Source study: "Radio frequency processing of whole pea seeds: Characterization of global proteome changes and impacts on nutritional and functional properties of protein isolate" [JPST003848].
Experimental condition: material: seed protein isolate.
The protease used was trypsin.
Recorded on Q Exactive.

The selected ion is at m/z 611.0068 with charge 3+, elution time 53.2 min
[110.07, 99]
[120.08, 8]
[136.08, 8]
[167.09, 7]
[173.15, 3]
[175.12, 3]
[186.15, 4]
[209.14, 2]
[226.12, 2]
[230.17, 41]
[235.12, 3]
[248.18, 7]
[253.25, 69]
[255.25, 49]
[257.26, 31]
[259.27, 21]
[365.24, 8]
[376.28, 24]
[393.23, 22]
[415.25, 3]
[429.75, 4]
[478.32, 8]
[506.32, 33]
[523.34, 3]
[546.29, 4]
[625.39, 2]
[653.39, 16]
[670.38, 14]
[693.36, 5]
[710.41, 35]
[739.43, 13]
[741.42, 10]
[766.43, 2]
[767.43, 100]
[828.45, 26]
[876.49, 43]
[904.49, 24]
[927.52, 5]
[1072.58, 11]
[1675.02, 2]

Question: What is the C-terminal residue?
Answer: Lysine [K].

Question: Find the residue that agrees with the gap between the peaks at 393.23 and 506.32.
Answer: gap=113.09; residue=leucine or isoleucine (L/I); residue mass=113.08

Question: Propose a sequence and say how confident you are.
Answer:
* (tmt)-YIFGGHVSAYMK(tmt) - 99%

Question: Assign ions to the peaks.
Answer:
767.43: b5
110.07: immonium H
876.49: a6
230.17: whole tag
710.41: b4
506.32: b2
828.45: y5
376.28: y1
904.49: b6
393.23: b1
653.39: b3
670.38: y3
739.43: a5
1072.58: b8-18
741.42: y4
365.24: a1
136.08: immonium Y
120.08: immonium F
478.32: a2
927.52: y6
625.39: a3